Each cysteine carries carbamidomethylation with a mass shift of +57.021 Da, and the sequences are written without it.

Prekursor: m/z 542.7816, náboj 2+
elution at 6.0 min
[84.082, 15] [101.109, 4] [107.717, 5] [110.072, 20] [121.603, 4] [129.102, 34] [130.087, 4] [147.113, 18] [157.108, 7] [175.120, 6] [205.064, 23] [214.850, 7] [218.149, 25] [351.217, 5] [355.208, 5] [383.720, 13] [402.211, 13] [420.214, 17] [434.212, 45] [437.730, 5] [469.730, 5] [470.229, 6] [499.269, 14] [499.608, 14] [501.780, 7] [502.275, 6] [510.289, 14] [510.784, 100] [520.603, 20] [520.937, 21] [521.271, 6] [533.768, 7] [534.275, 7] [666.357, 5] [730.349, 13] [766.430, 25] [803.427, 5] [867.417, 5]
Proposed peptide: RPSM[+15.9949]IEHAK, 90%
PTMs: oxidation on M4 | Calculated mass: 1083.5495 Da | Bonds covered: 3 of 8 | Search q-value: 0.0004 | From protein: Trehalose-6-phosphate synthase (100120006, A0A7M7IZH9) | Organism: Nasonia vitripennis
Peaks accounted for: parent-CH4SO++ 510.784; b7++ 434.212; y1-H2O 129.102; y2 218.149; imm H 110.072; y1 147.113; imm K-NH3 84.082; b6 730.349; parent-NH3++ 534.275; b7 867.417; b6-CH4SO 666.357; b8++ 469.730; y3 355.208; y1-NH3 130.087; imm K 101.109

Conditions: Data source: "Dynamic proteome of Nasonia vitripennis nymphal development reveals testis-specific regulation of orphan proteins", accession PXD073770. Derived from Nasonia vitripennis. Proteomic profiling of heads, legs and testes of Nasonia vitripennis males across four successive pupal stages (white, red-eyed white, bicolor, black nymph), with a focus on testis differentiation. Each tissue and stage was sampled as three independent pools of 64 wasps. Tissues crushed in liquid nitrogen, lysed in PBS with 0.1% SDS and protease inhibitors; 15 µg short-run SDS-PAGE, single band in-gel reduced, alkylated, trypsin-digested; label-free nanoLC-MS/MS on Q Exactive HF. The enzyme used for digestion was trypsin. Tandem mass spectra were obtained on Q Exactive HF.